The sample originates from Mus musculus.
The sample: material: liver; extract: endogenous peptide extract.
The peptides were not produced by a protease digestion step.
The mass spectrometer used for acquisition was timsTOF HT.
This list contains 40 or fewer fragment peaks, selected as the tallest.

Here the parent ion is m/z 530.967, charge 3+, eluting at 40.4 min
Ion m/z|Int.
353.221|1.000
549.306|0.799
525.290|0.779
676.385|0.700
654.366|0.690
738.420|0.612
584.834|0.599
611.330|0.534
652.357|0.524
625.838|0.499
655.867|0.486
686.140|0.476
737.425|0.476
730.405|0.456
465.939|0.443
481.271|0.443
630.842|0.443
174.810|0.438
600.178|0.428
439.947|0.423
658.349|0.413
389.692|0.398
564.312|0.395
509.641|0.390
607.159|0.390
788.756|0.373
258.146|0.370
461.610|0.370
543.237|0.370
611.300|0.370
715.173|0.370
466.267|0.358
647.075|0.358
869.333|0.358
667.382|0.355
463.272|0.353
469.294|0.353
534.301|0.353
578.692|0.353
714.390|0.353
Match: [Gln->pyro-Glu]-QKLQM[Oxidation]ILKDYAKL
How sure: 99%
Next best: -
Modifications: cyclisation to pyroglutamate on the N-terminus and oxidation on M5
Molecular formula: C73H123N17O20S
Theoretical neutral mass: 1589.8851 Da
Bonds covered: 7 of 12
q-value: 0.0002
Protein's organism: Mus musculus
Observed mass: 1589.879 Da
Order not fixed by the main ion series: Q1-K2, M5-L7, K8-D9, A11-K12
Peak annotations:
737.425,y6
676.385,y11^2+
353.221,b3
481.271,b4
549.306,b9^2+
630.842,b10^2+
730.405,b12^2+
611.330,y10-17^2+
667.382,y11-18^2+
463.272,b4-18
564.312,b5-64
509.641,precursor-64^3+
525.290,precursor-17^3+